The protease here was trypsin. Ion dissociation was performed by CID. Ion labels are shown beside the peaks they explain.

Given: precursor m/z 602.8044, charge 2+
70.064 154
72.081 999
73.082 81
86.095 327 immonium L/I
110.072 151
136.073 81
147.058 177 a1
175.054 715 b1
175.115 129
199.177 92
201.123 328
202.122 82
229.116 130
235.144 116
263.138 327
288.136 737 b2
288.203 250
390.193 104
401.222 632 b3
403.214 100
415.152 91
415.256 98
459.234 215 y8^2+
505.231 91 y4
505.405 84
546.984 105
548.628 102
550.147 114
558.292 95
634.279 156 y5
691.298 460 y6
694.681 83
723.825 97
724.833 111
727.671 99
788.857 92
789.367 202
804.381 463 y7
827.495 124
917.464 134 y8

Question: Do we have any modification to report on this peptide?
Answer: Yes. What should be reported: carbamylation on the N-terminus.

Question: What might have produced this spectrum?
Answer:
#1 [Carbamyl]-MIILGEDSQR | high, 90%

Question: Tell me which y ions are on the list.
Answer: y4, y5, y6, y7 and y8.

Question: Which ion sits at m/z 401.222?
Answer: The annotation at m/z 401.222 is b3, which stands for the first 3 residues (MII), charge 1+.